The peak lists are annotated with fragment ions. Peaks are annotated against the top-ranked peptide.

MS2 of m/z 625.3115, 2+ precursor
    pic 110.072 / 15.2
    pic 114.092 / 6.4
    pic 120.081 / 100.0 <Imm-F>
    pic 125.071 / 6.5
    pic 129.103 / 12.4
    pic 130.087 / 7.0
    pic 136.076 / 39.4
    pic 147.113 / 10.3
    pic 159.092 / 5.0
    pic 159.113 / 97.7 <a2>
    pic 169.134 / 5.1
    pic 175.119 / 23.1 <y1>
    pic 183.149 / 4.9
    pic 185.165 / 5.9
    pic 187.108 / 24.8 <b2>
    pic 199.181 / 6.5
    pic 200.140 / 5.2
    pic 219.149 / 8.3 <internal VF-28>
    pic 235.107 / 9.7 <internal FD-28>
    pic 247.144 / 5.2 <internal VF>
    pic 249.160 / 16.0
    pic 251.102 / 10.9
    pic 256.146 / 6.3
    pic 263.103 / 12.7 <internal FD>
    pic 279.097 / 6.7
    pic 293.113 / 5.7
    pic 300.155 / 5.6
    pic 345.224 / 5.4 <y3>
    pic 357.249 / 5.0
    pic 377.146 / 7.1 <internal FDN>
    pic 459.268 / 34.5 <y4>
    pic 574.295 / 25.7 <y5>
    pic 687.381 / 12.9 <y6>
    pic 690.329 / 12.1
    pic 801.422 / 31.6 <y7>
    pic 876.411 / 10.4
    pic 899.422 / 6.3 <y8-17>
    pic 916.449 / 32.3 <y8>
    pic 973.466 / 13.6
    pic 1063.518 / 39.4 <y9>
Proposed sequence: SVFDNLDNGLR 0.99
Precursor error: -1.1 ppm; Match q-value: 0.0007; Measured neutral mass: 1248.608 Da

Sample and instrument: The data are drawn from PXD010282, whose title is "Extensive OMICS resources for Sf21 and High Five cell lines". Organisms in this study: Spodoptera frugiperda and Trichoplusia ni. Digestion protease: trypsin. Fragment m/z values are singly charged equivalents where a charge could be assigned, and as recorded otherwise.